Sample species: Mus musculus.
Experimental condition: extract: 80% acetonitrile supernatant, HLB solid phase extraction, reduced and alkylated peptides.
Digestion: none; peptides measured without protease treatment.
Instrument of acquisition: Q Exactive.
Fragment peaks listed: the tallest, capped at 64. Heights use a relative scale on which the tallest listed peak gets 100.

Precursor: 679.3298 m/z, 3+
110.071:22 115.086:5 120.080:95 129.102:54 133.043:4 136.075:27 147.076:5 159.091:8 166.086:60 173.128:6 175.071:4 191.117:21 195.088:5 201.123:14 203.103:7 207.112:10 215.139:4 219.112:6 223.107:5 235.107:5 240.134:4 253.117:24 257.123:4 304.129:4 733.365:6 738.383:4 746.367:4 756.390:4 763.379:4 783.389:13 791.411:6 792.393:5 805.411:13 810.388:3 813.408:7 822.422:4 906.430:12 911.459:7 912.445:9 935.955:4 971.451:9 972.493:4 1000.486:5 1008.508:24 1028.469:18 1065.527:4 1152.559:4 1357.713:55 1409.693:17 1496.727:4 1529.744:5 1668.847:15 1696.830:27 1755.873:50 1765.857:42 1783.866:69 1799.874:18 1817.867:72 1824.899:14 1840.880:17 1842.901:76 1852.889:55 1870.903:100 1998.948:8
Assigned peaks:
y1	166.09
y2	253.12
y9	911.46
y10	1008.51
y11	1065.53
y12	1152.56
y16^2	822.42
y18	1817.87
b2	219.11
b7	783.39
b9	971.45
b10	1028.47
b14	1409.69
b16^2	805.41
b17	1696.83
b18	1783.87
b19	1870.90
b19^2	935.96
y2-H2O	235.11
y16-H2O^2	813.41
y18-H2O	1799.87
b18-H2O	1765.86
b19-H2O	1852.89
a2	191.12
a10	1000.49
a17	1668.85
a18	1755.87
a19	1842.90
int SS-CO	147.08
int IS-CO	173.13
int SS	175.07
int IS	201.12
F immonium	120.08
Peptide: AFSSRSFTSGPGARISSSSF
Posterior probability: 99%
Calculated monoisotopic mass: 2034.9759 Da | Intensity explained: 73% | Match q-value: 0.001 | Source protein: Keratin, type II cytoskeletal 8 (Krt8, P11679) | Neutral mass: 2034.968 Da